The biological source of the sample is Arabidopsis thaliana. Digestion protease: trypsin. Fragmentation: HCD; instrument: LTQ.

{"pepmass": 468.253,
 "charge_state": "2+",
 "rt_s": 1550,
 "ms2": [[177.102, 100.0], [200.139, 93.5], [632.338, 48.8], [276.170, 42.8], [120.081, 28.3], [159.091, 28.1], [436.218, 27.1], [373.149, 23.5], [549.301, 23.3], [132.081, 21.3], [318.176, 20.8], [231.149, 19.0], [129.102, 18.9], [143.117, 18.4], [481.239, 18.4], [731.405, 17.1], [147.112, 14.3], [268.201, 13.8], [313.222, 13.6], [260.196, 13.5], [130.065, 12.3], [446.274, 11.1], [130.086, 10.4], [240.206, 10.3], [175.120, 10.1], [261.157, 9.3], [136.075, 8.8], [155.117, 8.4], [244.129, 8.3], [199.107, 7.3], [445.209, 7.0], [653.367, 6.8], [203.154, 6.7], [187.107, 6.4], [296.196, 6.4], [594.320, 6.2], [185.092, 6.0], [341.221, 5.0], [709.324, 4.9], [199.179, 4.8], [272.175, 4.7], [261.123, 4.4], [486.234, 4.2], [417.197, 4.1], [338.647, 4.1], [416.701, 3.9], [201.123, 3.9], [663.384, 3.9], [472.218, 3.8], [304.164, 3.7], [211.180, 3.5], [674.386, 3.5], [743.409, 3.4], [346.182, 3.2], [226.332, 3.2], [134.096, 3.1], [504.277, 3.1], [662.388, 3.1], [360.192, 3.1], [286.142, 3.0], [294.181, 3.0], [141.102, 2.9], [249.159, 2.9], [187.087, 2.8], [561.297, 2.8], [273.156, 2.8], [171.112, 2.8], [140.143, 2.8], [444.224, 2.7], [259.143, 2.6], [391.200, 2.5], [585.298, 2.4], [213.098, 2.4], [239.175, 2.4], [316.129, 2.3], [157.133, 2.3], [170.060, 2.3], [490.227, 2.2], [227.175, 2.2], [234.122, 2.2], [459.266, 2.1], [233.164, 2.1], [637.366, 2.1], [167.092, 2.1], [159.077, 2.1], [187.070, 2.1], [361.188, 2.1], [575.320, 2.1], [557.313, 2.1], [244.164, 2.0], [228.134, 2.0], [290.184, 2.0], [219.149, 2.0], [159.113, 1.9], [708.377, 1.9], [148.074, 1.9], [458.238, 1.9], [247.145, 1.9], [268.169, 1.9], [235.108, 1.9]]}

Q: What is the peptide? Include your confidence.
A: [Carbamidomethyl]-FVGEWLK (85%)

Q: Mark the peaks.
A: a1 = 177.102 | y5 = 632.338 | a2 = 276.170 | immonium F = 120.081 | immonium W = 159.091 | GEW internal = 373.149 | y1-H2O = 129.102 | y6 = 731.405 | y1 = 147.112 | y2 = 260.196 | y3 = 446.274 | y1-NH3 = 130.086 | GEWL internal = 486.234 | b4-H2O = 472.218 | b2 = 304.164 | b4 = 490.227 | b3 = 361.188 | y4 = 575.320

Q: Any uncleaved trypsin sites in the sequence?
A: It has none.